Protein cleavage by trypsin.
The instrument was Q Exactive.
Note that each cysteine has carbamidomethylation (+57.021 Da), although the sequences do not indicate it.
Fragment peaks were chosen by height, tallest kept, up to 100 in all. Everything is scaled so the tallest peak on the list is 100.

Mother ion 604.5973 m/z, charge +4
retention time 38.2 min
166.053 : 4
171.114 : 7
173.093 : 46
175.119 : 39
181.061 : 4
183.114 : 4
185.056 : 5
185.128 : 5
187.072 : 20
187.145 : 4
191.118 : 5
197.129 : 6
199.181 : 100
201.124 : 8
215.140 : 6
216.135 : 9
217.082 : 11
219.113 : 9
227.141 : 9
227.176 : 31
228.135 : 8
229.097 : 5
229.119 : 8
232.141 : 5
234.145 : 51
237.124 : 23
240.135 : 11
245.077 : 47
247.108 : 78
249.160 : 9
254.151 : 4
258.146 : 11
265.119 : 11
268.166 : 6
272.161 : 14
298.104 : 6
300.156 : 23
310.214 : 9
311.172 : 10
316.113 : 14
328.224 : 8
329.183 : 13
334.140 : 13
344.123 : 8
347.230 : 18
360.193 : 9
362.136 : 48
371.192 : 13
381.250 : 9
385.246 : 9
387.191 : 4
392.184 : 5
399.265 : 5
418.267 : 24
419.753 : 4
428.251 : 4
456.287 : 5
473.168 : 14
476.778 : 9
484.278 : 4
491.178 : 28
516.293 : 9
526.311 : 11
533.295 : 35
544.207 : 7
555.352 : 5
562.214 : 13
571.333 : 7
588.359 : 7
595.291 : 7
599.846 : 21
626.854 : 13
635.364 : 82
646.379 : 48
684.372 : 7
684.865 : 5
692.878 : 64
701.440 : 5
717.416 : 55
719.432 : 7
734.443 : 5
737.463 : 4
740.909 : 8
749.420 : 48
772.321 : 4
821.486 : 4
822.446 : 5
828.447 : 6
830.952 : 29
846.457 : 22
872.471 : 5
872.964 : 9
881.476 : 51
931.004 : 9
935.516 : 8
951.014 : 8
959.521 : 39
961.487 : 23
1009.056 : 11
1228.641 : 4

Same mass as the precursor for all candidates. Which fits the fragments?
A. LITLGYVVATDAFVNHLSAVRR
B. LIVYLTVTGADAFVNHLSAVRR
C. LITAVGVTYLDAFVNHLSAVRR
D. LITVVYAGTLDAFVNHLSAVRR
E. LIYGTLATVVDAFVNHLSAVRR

LITAVGVTYLDAFVNHLSAVRR, labeled C. The counts of b and y ions that match are 13 for A, 10 for B, 19 for C, 13 for D and 10 for E.

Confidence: 99%
Ions assigned: [(171.114, "int. AV"), (173.093, "int. TA"), (175.119, "y1"), (183.114, "int. VT-H2O"), (187.072, "int. DA"), (187.145, "int. IT-CO"), (191.118, "int. AF-CO"), (197.129, "int. IT-H2O"), (199.181, "a2"), (201.124, "int. VT"), (215.140, "int. IT"), (219.113, "int. AF"), (227.176, "b2"), (228.135, "int. AVG"), (229.119, "int. LD"), (237.124, "int. TY-CO"), (240.135, "int. GVT-H2O"), (247.108, "int. TY-H2O"), (254.151, "int. TAV-H2O"), (258.146, "int. GVT"), (265.119, "int. TY"), (272.161, "int. TAV"), (300.156, "int. LDA"), (310.214, "b3-H2O"), (328.224, "b3"), (329.183, "int. TAVG"), (334.140, "int. DAF"), (381.250, "b4-H2O"), (385.246, "int. ITAV"), (392.184, "int. YLD"), (399.265, "b4"), (419.753, "y7++"), (476.778, "y8++"), (526.311, "y9++"), (555.352, "b6"), (571.333, "y5-NH3"), (588.359, "y5"), (599.846, "y10++"), (626.854, "y11-NH3++"), (635.364, "y11++"), (692.878, "y12++"), (701.440, "y6"), (737.463, "b8-H2O"), (740.909, "y13-NH3++"), (749.420, "y13++"), (822.446, "y14-NH3++"), (830.952, "y14++"), (872.471, "y15-H2O++"), (872.964, "y15-NH3++"), (881.476, "y15++"), (931.004, "y16++"), (935.516, "y8-NH3"), (951.014, "y17-NH3++"), (959.521, "y17++"), (1009.056, "y18++")]